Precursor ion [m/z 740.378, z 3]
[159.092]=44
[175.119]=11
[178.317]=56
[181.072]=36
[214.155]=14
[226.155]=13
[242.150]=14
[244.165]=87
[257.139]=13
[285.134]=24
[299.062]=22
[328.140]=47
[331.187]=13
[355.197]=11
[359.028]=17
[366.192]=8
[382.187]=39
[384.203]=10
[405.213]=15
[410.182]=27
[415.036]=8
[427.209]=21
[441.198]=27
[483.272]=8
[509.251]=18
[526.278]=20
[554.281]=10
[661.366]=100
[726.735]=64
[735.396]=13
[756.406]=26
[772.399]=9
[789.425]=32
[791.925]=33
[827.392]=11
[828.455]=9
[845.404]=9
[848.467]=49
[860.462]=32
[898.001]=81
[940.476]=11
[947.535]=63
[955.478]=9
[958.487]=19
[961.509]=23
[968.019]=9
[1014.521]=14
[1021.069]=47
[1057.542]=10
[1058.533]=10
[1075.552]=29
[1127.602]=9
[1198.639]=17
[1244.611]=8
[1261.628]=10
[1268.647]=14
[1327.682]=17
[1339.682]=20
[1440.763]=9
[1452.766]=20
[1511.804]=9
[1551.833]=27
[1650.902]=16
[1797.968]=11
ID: QLYPDLDLWNTAQPFLER
Conf.: high
Modifications: none
Calculated monoisotopic mass: 2218.1059 Da
Matched intensity: 30%
Backbone bonds with an ion: 10 of 17
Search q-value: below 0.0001
Order taken from the database: Q1-L2, P4-D7, P14-E17
Annotated peaks: imm. W at 159.092; y1+ at 175.119; a2+ at 214.155; b2+ at 242.150; y5++ at 331.187; b3+ at 405.213; int(PDLD) at 441.198; int(PDLDL) at 554.281; y5+ at 661.366; y6-NH3+ at 772.399; y6+ at 789.425; b7-H2O+ at 827.392; b7+ at 845.404; y7+ at 860.462; b8-H2O+ at 940.476; b8+ at 958.487; y8+ at 961.509; y9-H2O+ at 1057.542; y9-NH3+ at 1058.533; y9+ at 1075.552; y10-NH3+ at 1244.611; y10+ at 1261.628

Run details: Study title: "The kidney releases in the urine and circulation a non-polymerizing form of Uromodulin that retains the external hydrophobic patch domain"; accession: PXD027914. Experimental condition: organism: Homo sapiens; method: Orbitrap Fusion Lumos, trypsin digest, EThcD. For digestion, trypsin was used. Which fragmentation method? HCD.